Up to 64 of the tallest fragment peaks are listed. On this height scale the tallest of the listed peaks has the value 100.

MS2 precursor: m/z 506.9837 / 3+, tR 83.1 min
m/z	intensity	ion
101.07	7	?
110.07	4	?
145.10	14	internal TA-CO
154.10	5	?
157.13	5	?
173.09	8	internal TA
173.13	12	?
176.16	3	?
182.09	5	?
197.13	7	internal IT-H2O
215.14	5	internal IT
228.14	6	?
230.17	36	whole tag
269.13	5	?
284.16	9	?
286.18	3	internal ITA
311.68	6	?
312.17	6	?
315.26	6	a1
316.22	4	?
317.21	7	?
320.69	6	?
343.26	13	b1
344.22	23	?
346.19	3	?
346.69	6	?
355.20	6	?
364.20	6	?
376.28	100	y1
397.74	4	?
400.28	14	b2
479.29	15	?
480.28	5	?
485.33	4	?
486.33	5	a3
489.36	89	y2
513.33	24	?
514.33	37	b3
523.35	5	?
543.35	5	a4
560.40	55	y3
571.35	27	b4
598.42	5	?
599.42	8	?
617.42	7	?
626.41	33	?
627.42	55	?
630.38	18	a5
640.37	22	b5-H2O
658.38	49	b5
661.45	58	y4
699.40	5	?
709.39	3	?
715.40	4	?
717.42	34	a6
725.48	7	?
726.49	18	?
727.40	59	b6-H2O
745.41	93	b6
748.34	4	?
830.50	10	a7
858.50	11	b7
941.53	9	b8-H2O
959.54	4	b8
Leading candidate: [+229.1629]-LGNGSSITAIK[+229.1629] [secure, 99%]
Modifications: a TMT 6/10/11-plex tag on the N-terminus and a TMT 6/10/11-plex tag on K11; Chemical formula: C61[13C]8H121N15[15N]2O20; Calculated monoisotopic mass: 1517.9183 Da; Cleavages seen: 10 of 10; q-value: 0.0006; Protein match: Acetate kinase (ackA, B8FRT2); Protein's organism: Desulfitobacterium hafniense; Stretches of unproven order: none

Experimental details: The biological source of the sample is Desulfitobacterium hafniense DCB-2. The sample: strain: DCB-2; material: cells; extract: OFF-Gel peptide fraction; fraction: 12. Digestion: trypsin. Mass spectrometer Orbitrap Fusion Lumos, fragmentation HCD.